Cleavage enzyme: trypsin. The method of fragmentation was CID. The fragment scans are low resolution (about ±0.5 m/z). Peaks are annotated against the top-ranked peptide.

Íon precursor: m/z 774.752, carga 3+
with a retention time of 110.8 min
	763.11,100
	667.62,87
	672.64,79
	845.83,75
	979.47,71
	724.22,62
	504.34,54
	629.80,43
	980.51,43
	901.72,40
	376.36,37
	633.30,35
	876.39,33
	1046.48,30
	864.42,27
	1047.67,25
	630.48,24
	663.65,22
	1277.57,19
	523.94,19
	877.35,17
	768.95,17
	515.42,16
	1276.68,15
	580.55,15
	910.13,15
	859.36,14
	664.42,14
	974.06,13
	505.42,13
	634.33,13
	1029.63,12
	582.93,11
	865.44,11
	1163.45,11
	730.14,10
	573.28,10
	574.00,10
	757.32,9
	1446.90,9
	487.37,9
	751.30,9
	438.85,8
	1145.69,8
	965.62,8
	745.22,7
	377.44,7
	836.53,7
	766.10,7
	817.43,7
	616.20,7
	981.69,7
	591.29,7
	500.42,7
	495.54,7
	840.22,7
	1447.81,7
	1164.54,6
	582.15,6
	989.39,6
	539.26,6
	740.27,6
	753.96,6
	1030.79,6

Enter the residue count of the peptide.
Residues: 16.

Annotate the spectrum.
y1: 376.36
y1 isotope: 377.44
y5²⁺: 438.85
y2: 504.34
y2 isotope: 505.42
y7²⁺: 523.94
b3-H2O or b8-H2O²⁺: 573.28
y8²⁺: 580.55
b8²⁺: 582.15
b3: 591.29
b9-H2O²⁺: 629.80
y3: 633.30
y3 isotope: 634.33
b10²⁺: 667.62
y10²⁺: 672.64
b11²⁺: 724.22
y11²⁺: 730.14
b4: 751.30
p-H2O³⁺: 768.95
b13²⁺: 845.83
y5-NH3: 859.36
b5: 864.42
b5 isotope: 865.44
y5: 876.39
y5 isotope: 877.35
b14²⁺: 910.13
b15²⁺: 974.06
b6: 979.47
b6 isotope: 980.51
y6: 989.39
y7: 1046.48
y7 isotope: 1047.67
b8: 1163.45
b8 isotope: 1164.54
b9: 1276.68

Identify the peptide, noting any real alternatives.
(tmt)-ITFC(cam)IDPSLGLNEEQK(tmt)
Chance of being right: 0.99

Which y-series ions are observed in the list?
y1, y2, y3, y5, y6, y7, y8, y10 and y11.